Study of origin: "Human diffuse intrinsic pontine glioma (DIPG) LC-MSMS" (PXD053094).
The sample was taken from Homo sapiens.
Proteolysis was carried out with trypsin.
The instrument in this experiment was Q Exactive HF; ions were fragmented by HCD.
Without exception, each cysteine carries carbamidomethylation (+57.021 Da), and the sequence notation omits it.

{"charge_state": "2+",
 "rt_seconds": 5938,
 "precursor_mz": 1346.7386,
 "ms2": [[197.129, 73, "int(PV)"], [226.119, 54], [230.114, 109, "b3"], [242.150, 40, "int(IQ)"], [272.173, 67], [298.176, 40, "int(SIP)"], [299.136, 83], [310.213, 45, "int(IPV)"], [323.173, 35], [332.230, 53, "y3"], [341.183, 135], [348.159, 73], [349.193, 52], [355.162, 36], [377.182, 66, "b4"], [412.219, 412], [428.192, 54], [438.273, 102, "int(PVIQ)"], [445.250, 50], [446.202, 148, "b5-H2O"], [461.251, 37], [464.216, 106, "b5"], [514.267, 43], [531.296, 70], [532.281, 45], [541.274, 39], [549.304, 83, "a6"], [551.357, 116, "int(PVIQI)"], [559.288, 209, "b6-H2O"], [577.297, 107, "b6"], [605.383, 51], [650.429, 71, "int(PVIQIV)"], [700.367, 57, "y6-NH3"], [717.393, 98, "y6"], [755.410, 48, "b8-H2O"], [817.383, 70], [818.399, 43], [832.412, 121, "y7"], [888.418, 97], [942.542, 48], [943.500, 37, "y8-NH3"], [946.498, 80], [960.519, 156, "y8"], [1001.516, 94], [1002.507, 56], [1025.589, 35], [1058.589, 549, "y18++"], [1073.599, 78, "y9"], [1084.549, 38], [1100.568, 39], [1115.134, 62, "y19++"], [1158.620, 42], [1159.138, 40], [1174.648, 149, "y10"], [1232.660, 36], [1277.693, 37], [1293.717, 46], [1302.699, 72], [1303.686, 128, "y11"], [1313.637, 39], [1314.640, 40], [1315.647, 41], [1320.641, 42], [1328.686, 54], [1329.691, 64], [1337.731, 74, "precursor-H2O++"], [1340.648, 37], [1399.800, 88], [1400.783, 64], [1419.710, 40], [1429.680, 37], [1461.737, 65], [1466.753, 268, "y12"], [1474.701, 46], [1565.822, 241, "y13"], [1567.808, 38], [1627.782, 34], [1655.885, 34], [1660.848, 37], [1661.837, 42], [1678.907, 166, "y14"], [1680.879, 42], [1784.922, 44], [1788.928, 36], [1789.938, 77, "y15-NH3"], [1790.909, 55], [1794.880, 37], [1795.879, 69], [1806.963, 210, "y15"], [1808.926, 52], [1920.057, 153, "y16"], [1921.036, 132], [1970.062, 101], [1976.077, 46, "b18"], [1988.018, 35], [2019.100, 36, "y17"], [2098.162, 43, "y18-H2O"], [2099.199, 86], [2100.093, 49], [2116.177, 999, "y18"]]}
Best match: TGAFSIPVIQIVYETLKDQQEGKK 0.99
Mods: none
Elemental formula: C122H198N30O38
From protein: ATP-dependent RNA helicase DDX1 (DDX1, Q92499)
Protein positions: 53-76
Species: Homo sapiens
Order taken from the database: T1-A3, Q19-E21, G22-K24